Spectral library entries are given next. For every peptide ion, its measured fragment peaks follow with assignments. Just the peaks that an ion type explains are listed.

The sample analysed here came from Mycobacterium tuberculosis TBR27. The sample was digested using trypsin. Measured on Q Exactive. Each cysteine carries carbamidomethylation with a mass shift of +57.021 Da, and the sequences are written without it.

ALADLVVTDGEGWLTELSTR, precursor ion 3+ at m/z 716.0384
	157.134 | 360 <a2>
	159.092 | 595 <Imm-W>
	173.129 | 53 <internal VT-CO>
	175.120 | 76 <y1>
	185.128 | 224 <b2>
	187.071 | 81 <internal AD>
	201.124 | 192 <internal VT>
	213.160 | 61 <internal LV>
	217.083 | 54 <internal TD>
	229.118 | 69 <internal DL>
	244.109 | 57 <internal GW>
	256.165 | 64 <b3>
	276.166 | 73 <y2>
	300.155 | 225 <internal LAD>
	328.187 | 79 <internal DLV>
	363.199 | 273 <y3>
	371.191 | 208 <b4>
	399.228 | 94 <internal ADLV>
	427.250 | 57 <internal DLVV>
	456.284 | 63 <a5>
	476.283 | 428 <y4>
	484.277 | 106 <b5>
	583.347 | 205 <b6>
	605.324 | 329 <y5>
	682.419 | 70 <b7>
	706.371 | 1000 <y6>
	819.455 | 553 <y7>
	1062.563 | 188 <y9>
	1063.581 | 78 <y9 iso1>
Assignment confidence: almost certain, 99%

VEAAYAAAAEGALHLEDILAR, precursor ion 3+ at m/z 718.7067
	136.076 | 322 <Imm-Y>
	143.080 | 37 <internal AA>
	173.091 | 49 <internal EA-CO>
	175.119 | 267 <y1>
	185.128 | 40 <internal AL>
	201.089 | 52 <internal EA>
	201.123 | 757 <a2>
	207.112 | 75 <internal AY-CO>
	214.119 | 98 <internal AAA>
	229.118 | 1000 <b2>
	235.107 | 81 <internal AY>
	246.156 | 59 <y2>
	272.124 | 85 <internal EAA>
	285.156 | 84 <internal AAAA>
	300.155 | 597 <b3>
	306.144 | 395 <internal AAY>
	371.192 | 172 <b4>
	377.181 | 100 <internal AAYA>
	472.325 | 341 <y4>
	483.771 | 101 <y8++>
	587.354 | 73 <y5>
	604.342 | 202 <y11++>
	659.858 | 82 <y12-H2O++>
	668.868 | 104 <y12++>
	704.384 | 232 <y13++>
	716.392 | 253 <y6>
	739.902 | 175 <y14++>
	740.401 | 205 <y14++ iso1>
	775.422 | 382 <y15++>
	810.935 | 228 <y16++>
	811.431 | 311 <y16++ iso1>
	829.474 | 412 <y7>
	892.470 | 96 <y17++>
	892.973 | 175 <y17++ iso1>
	966.530 | 641 <y8>
	1079.617 | 269 <y9>
	1207.679 | 286 <y11>
	1336.718 | 193 <y12>
	1337.731 | 199 <y12 iso1>
	1407.757 | 234 <y13>
	1478.795 | 76 <y14>
Assignment confidence: highly likely, 90%